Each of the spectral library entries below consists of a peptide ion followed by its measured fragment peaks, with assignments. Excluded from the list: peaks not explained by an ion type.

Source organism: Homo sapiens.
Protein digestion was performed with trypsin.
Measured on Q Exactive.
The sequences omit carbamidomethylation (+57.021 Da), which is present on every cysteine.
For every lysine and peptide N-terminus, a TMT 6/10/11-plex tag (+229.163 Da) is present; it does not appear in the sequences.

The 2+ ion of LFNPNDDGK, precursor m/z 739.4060
120.081|4.0 immonium F
212.103|2.7 NP internal
230.170|100.0 tag ion
262.118|2.5 FN internal
315.259|27.6 a1
327.131|2.9 PND internal
343.254|37.7 b1
376.276|10.1 y1
433.297|39.7 y2
442.157|4.1 PNDD internal
462.327|7.8 a2
490.322|27.7 b2
548.324|16.3 y3
576.370|12.1 a3
604.365|24.0 b3
663.351|7.1 y4
730.890|3.1 precursor-NH3^2
760.367|2.6 y5-NH3
777.394|4.9 y5
815.458|3.2 b5
856.437|4.0 y6-H2O
874.447|34.4 y6
930.483|5.4 b6
971.464|2.9 y7-NH3
988.488|6.2 y7
1045.513|6.3 b7
1118.537|1.4 y8-NH3
1135.558|8.8 y8
Estimated confidence: 99%

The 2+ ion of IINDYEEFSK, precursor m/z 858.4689
120.081|1.5 immonium F
136.076|3.5 immonium Y
230.170|100.0 tag ion
259.091|2.5 EE internal
315.260|30.1 a1
343.255|35.8 b1
376.276|13.3 y1
393.139|3.0 NDY internal
456.340|12.7 b2
463.309|13.4 y2
570.383|5.5 b3
610.380|12.0 y3
685.410|31.0 b4
739.424|7.8 y4
848.479|5.6 b5
868.462|4.5 y5
949.519|3.3 a6
977.520|10.3 b6
1031.530|14.9 y6
1106.565|9.3 b7
1146.553|4.3 y7
1225.636|3.8 a8
1253.628|3.7 b8
1260.606|7.3 y8
1340.646|2.3 b9
1373.685|7.2 y9
Estimated confidence: 99%

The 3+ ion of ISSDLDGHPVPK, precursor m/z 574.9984
110.071|67.1 immonium H
167.093|4.1 GH-CO internal
169.134|14.2 PV-CO internal
195.088|4.2 GH internal
197.129|4.7 PV internal
230.171|34.6 tag ion
235.119|1.9 HP internal
237.168|4.6 y2^2
310.115|2.1 DGH internal
315.260|8.4 a1
343.255|14.8 b1
376.276|14.7 y1
430.286|3.3 b2
473.329|100.0 y2
489.323|1.3 a3
517.319|2.8 b3
572.397|5.9 y3
614.336|1.3 b4-H2O
632.346|40.6 b4
669.451|17.5 y4
717.433|2.2 a5
745.431|15.0 b5
860.457|15.6 b6
889.483|9.8 a7
917.479|34.6 b7
1026.542|7.9 a8
1054.537|6.8 b8
Estimated confidence: 99%

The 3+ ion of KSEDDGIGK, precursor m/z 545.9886
230.170|100.0 tag ion
294.218|3.1 b1^2
376.276|62.9 y1
433.297|21.5 y2
602.335|2.8 b7^2
603.403|10.3 y4
718.430|7.9 y5
833.454|3.4 y6
918.530|6.3 b4
1033.557|20.8 b5
1049.534|5.4 y8
1090.579|13.5 b6
Estimated confidence: 99%